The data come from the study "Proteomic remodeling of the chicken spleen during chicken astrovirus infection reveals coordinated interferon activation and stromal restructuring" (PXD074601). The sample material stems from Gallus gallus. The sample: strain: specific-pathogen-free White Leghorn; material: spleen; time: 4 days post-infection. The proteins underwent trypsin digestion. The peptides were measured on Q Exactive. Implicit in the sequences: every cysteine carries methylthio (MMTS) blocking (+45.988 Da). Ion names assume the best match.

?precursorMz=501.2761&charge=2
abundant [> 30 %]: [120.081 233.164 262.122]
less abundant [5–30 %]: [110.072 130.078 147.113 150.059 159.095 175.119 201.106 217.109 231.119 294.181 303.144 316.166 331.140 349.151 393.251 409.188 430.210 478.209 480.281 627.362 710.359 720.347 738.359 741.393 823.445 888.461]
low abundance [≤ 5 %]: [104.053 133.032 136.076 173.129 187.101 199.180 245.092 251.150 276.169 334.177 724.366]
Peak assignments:
m/z 147.113: y1 +K
m/z 294.181: y2 +F
m/z 393.251: y3 +V
m/z 480.281: y4 +S
m/z 741.393: y6 +NF
m/z 888.461: y7 +F
m/z 276.169: y2-18
m/z 724.366: y6-17
m/z 233.164: a2
m/z 316.166: FSV-18 internal
m/z 331.140: NFS-18 internal
m/z 334.177: FSV internal
m/z 349.151: NFS internal
m/z 409.188: FNF internal
m/z 120.081: imm(F)
Rank 1: IFNFSVFK, secure, 99%
Molecular formula: C51H72N10O11 | Mass error: -0.6 ppm | Matched intensity: 62% | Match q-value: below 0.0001 | Protein: Monocarboxylate transporter 10 (SLC16A10, A0A142EGP8) | Taxon: Gallus gallus | Order not shown by the fragments: N3-F4